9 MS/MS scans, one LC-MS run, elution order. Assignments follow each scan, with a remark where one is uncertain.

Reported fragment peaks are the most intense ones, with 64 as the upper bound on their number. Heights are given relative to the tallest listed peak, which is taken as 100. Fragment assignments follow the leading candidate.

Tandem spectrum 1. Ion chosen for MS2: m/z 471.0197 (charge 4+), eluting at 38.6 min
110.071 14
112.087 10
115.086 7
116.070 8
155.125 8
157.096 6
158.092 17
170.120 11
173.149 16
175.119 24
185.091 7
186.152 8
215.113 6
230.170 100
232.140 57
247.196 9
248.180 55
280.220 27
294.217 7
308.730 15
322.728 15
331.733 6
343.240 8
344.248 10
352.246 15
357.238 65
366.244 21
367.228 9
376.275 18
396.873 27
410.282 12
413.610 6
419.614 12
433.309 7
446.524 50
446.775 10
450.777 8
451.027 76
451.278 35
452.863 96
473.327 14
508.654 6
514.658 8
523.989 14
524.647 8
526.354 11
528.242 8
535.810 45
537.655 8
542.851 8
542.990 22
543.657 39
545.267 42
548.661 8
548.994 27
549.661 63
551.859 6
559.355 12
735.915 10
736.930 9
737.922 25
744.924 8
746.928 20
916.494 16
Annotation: 175.119 = y1, 232.140 = y2, 545.267 = y5, 535.810 = y8++, 294.217 = b1++, 322.728 = b2++, 158.092 = y1-NH3, 215.113 = y2-NH3, 528.242 = y5-NH3, 357.238 = b3-H3PO4++, 446.524 = p-H3PO4++++, 526.354 = internal PAK(tmt), 112.087 = immonium R-NH3, 230.170 = cleaved tag, 446.775 = p-H3PO4++++ isotope
Interpretation: (tmt)-K(tmt)GS(ph)PAK(tmt)PSEGR
Confidence: near certain, 99%
Next best: -

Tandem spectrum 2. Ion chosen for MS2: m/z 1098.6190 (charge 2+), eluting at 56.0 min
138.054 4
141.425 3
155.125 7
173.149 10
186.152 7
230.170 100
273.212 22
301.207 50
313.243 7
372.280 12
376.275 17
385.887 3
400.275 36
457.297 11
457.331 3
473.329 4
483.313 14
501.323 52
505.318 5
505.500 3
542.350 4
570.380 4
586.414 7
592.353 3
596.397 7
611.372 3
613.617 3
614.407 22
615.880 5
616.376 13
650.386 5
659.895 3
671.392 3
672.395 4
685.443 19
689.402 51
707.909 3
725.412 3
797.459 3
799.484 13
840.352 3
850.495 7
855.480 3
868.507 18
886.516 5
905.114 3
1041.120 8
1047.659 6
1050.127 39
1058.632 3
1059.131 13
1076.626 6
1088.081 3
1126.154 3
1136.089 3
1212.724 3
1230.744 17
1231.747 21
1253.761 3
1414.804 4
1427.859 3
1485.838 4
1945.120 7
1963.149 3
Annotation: 376.275 = y1, 505.318 = y2, 592.353 = y3, 689.402 = y4, 1230.744 = y7, 615.880 = y7++, 301.207 = b1, 400.275 = b2, 501.323 = b3, 614.407 = b4, 685.443 = b5, 799.484 = b6, 671.392 = y4-H2O, 1212.724 = y7-H2O, 650.386 = y8-H3PO4++, 483.313 = b3-H2O, 596.397 = b4-H2O, 868.507 = b7-H3PO4, 273.212 = a1, 372.280 = a2, 473.329 = a3, 586.414 = a4, 542.350 = internal PSK(tmt), 855.480 = internal PSK(tmt)PSE, 230.170 = cleaved tag, 1231.747 = y7 isotope
Interpretation: (tmt)-AVTIANS(ph)PSK(tmt)PSEK(tmt)
Confidence: near certain, 98%
Next best: -

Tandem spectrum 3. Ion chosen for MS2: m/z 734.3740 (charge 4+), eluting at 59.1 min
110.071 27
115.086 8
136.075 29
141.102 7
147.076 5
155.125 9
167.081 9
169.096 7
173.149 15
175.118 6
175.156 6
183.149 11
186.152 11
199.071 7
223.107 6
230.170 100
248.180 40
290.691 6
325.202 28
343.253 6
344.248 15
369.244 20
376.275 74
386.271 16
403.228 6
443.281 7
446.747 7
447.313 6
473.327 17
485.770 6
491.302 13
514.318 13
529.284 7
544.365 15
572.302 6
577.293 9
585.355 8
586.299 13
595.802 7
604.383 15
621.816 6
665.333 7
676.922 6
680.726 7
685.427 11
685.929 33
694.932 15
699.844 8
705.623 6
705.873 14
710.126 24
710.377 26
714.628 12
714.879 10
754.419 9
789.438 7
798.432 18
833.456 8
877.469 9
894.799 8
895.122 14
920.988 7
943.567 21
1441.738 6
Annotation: 376.275 = y1, 491.302 = y2, 604.383 = y3, 943.567 = y6, 754.419 = y11++, 833.456 = y13++, 386.271 = b1, 290.691 = b3++, 325.202 = b4-H3PO4++, 586.299 = b10-H3PO4++, 621.816 = b11-H3PO4++, 665.333 = b12-H3PO4++, 136.075 = immonium Y, 230.170 = cleaved tag
Interpretation: (tmt)-RPPS(ph)SSSSSSASSYTGRPIELDK(tmt)
Confidence: likely, 65%
Next best: (tmt)-RPPSSSSSSS(ph)ASSYTGRPIELDK(tmt) [long shot, 5%]
Same sequence; the site is what is uncertain.

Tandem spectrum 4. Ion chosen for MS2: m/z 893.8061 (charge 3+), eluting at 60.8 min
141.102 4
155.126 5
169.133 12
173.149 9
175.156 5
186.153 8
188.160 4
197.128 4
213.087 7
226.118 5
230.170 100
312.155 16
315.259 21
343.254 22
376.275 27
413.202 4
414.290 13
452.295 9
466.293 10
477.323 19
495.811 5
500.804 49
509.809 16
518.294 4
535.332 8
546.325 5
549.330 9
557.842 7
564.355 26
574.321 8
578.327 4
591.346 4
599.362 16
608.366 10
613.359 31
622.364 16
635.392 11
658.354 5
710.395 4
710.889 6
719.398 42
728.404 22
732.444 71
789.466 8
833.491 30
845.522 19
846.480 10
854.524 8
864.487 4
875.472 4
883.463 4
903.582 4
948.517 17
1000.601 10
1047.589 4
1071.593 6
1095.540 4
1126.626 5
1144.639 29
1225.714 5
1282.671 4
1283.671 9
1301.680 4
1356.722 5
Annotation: 376.275 = y1, 477.323 = y2, 564.355 = y3, 635.392 = y4, 732.444 = y5, 833.491 = y6, 948.517 = y7, 1047.589 = y8, 1144.639 = y9, 1356.722 = y11, 343.254 = b1, 414.290 = b2, 574.321 = b3, 466.293 = b4++, 1126.626 = y9-H2O, 1000.601 = b5-H3PO4, 500.804 = b5-H3PO4++, 549.330 = b6-H3PO4++, 1225.714 = b7-H3PO4, 613.359 = b7-H3PO4++, 719.398 = b9-H3PO4++, 315.259 = a1, 546.325 = a3, 169.133 = internal PV-CO, 197.128 = internal PV, 213.087 = internal PD, 226.118 = internal PQ, 312.155 = internal DPV, 413.202 = internal PVDT, 518.294 = internal C(cam)K(tmt), 230.170 = cleaved tag
Interpretation: (tmt)-IAC(cam)K(tmt)S(ph)PQPDPVDTPASTK(tmt)
Confidence: near certain, 99%
Next best: -

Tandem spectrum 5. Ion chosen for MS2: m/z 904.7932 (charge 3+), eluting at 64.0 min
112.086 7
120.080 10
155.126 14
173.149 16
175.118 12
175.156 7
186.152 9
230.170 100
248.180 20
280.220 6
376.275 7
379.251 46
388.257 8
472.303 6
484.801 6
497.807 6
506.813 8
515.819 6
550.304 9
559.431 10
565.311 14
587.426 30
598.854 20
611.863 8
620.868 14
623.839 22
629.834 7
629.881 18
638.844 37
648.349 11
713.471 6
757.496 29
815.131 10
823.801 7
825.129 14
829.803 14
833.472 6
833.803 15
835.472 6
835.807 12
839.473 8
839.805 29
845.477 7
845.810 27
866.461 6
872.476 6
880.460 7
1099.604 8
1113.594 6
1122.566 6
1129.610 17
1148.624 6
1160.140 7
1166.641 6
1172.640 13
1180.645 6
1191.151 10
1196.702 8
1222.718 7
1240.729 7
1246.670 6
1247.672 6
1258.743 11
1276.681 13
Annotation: 175.118 = y1, 587.426 = b1, 1129.610 = y8-H3PO4, 565.311 = y8-H3PO4++, 1276.681 = y9-H3PO4, 638.844 = y9-H3PO4++, 880.460 = y14-H3PO4++, 757.496 = b3-H3PO4, 379.251 = b3-H3PO4++, 506.813 = b6-H3PO4++, 1240.729 = b8-H3PO4, 620.868 = b8-H3PO4++, 559.431 = a1, 112.086 = immonium R-NH3, 120.080 = immonium F, 230.170 = cleaved tag
Interpretation: (tmt)-K(tmt)TS(ph)PASLDFPES(ph)QK(tmt)SSR
Confidence: long shot, 35%
Next best: (tmt)-K(tmt)TS(ph)PASLDFPESQK(tmt)SS(ph)R [long shot, 25%]; (tmt)-K(tmt)TS(ph)PASLDFPESQK(tmt)S(ph)SR [long shot, 20%]
Same sequence; the site is what is uncertain.

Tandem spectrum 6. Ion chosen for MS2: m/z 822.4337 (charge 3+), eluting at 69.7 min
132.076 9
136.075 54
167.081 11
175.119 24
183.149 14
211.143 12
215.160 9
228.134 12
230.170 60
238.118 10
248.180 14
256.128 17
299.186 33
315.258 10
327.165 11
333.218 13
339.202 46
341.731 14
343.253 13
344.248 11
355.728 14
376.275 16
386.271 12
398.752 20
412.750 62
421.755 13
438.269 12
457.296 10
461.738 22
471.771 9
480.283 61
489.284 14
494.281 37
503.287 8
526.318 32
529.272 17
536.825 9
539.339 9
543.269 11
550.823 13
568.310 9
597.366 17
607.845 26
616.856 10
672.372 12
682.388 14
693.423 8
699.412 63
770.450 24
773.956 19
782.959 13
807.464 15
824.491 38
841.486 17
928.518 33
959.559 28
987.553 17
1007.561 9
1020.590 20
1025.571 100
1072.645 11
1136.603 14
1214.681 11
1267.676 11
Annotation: 175.119 = y1, 699.412 = y6, 770.450 = y7, 841.486 = y8, 928.518 = y9, 1025.571 = y10, 1267.676 = y12, 386.271 = b1, 461.738 = b6++, 543.269 = b7++, 682.388 = y6-NH3, 1007.561 = y10-H2O, 1136.603 = y11-NH3, 568.310 = y11-H2O++, 597.366 = b4-H3PO4, 299.186 = b4-H3PO4++, 355.728 = b5-H3PO4++, 824.491 = b6-H3PO4, 412.750 = b6-H3PO4++, 987.553 = b7-H3PO4, 494.281 = b7-H3PO4++, 550.823 = b8-H3PO4++, 1214.681 = b9-H3PO4, 607.845 = b9-H3PO4++, 183.149 = internal PL-CO, 211.143 = internal PL, 228.134 = internal LN, 238.118 = internal PSA-H2O, 256.128 = internal PSA, 327.165 = internal PSAA, 339.202 = internal PLQ, 438.269 = internal PLQV, 136.075 = immonium Y, 230.170 = cleaved tag
Interpretation: (tmt)-RAAS(ph)LNYLNQPSAAPLQVSR
Confidence: near certain, 99%
Next best: -

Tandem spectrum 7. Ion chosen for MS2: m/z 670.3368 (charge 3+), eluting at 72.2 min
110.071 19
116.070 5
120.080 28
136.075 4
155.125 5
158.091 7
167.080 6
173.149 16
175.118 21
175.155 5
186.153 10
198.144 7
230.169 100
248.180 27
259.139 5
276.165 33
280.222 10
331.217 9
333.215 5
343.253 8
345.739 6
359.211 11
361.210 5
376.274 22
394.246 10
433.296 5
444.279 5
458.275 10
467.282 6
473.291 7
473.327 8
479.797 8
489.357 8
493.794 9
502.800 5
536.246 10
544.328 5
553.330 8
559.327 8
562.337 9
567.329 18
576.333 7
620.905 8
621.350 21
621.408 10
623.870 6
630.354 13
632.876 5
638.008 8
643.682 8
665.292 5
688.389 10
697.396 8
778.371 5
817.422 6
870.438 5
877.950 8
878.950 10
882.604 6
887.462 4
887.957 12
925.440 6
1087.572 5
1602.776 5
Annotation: 175.118 = y1, 276.165 = y2, 536.246 = y4, 665.292 = y5, 778.371 = y6, 925.440 = y7, 361.210 = b1, 158.091 = y1-NH3, 259.139 = y2-NH3, 394.246 = b3-H3PO4++, 458.275 = b4-H3PO4++, 493.794 = b5-H3PO4++, 567.329 = b6-H3PO4++, 623.870 = b7-H3PO4++, 688.389 = b8-H3PO4++, 333.215 = a1, 120.080 = immonium F, 230.169 = cleaved tag
Interpretation: (tmt)-MK(tmt)S(ph)QAFIEMETR
Confidence: near certain, 99%
Next best: -

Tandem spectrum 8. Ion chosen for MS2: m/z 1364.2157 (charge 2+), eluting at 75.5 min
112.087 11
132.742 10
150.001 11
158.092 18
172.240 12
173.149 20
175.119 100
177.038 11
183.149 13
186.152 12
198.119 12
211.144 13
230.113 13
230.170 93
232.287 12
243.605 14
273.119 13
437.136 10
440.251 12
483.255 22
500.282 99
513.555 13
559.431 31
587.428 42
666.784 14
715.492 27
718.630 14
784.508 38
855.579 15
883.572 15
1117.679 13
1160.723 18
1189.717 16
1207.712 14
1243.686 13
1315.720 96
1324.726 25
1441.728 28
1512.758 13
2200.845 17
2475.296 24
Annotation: 175.119 = y1, 500.282 = y4, 1441.728 = y15, 1512.758 = y16, 587.428 = b1, 715.492 = b2, 158.092 = y1-NH3, 273.119 = y2-NH3, 483.255 = y4-NH3, 784.508 = b3-H2O, 883.572 = b4-H2O, 1117.679 = b6-H3PO4, 559.431 = a1, 183.149 = internal PL-CO, 211.144 = internal PL, 230.113 = internal ASA, 112.087 = immonium R-NH3, 230.170 = cleaved tag
Interpretation: (tmt)-K(tmt)QSVFS(ph)APSLSAGASAAEPLDR
Confidence: toss-up, 55%
Next best: (tmt)-K(tmt)QS(ph)VFSAPSLSAGASAAEPLDR [long shot, 35%]
Same sequence; the site is what is uncertain.

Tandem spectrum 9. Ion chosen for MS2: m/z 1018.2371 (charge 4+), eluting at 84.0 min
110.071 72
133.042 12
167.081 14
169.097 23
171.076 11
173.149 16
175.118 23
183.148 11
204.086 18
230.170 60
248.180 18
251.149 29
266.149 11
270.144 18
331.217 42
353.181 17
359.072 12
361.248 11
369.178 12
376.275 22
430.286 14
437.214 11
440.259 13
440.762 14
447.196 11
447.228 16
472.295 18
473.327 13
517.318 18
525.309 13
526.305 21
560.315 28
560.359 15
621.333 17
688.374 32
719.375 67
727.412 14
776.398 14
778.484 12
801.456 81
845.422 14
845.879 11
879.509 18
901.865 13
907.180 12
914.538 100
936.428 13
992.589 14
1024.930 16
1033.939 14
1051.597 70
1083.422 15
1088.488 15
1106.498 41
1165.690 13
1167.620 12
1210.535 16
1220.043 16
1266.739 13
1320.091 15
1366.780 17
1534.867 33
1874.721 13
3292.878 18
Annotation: 175.118 = y1, 447.228 = y4, 560.315 = y5, 688.374 = y6, 801.456 = y7, 914.538 = y8, 1051.597 = y9, 526.305 = y9++, 1366.780 = y12, 1534.867 = y14, 331.217 = b1, 430.286 = b2, 517.318 = b3, 719.375 = b5, 776.398 = b6, 936.428 = b7, 901.865 = b14++, 1106.498 = b9-H3PO4, 169.097 = internal PA, 251.149 = internal LH, 270.144 = internal TPA, 621.333 = internal PATTLH, 110.071 = immonium H, 133.042 = immonium C(cam), 230.170 = cleaved tag
Interpretation: (tmt)-TVSSDGC(cam)ST(ph)PSREEGGC(cam)SLASTPATTLHLLQLSGQR
Confidence: toss-up, 50%
Next best: (tmt)-TVSSDGC(cam)S(ph)TPSREEGGC(cam)SLASTPATTLHLLQLSGQR [long shot, 25%]; (tmt)-TVSSDGC(cam)STPS(ph)REEGGC(cam)SLASTPATTLHLLQLSGQR [long shot, 5%]
Same sequence; the site is what is uncertain.

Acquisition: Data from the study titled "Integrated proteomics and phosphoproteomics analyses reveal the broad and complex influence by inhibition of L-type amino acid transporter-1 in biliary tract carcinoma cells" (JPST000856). Organism(s): Homo sapiens. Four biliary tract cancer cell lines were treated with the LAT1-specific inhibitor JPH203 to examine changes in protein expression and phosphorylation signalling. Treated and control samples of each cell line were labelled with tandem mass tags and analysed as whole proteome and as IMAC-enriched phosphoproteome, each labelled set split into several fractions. Conditions of this sample: strain: HuCCT1; material: biliary tract cancer cells; extract: IMAC phosphopeptide enrichment. The digestion used trypsin. For these measurements the instrument was Q Exactive.